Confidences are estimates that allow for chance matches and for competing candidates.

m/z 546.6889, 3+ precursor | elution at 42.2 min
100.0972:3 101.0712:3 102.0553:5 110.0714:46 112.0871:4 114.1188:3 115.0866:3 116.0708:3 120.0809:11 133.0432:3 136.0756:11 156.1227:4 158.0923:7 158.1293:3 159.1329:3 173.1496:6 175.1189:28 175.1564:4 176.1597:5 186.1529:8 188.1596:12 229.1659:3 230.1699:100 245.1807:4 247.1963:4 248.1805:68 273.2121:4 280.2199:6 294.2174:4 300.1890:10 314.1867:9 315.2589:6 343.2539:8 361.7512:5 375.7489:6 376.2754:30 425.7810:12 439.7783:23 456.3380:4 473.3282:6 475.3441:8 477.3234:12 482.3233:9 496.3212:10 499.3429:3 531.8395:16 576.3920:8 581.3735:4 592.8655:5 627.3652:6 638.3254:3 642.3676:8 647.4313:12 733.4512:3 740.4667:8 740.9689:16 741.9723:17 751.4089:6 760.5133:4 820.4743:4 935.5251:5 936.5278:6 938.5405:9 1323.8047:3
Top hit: (+229.16)-K(+229.16)YQIAVTK(+229.16), 95%
Modifications: a TMT 6/10/11-plex tag on the N-terminus, a TMT 6/10/11-plex tag on K1 and a TMT 6/10/11-plex tag on K8; Elemental formula: C68[13C]12H135N14[15N]3O18; Precursor mass error: -2.2 ppm; Backbone bonds with an ion: 7 of 7; Measured neutral mass: 1637.045 Da
Peaks accounted for: imm Q (101.0712), imm Y (136.0756), whole tag (230.1699), b1²⁺ (294.2174), b2²⁺ (375.7489), y1 (376.2754), b3²⁺ (439.7783), y2 (477.3234), b4²⁺ (496.3212), b5²⁺ (531.8395), y3 (576.3920), b6²⁺ (581.3735), y4 (647.4313), y5 (760.5133)

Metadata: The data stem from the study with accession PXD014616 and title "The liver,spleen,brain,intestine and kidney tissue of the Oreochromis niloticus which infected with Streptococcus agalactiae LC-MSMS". The sample was prepared from Oreochromis niloticus niloticus. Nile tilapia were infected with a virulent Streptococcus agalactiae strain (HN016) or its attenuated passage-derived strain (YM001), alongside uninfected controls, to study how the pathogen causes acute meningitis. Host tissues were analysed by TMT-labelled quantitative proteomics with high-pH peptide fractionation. The sample: fraction: 10. Protein cleavage by trypsin. How were the spectra acquired? On Q Exactive, using HCD.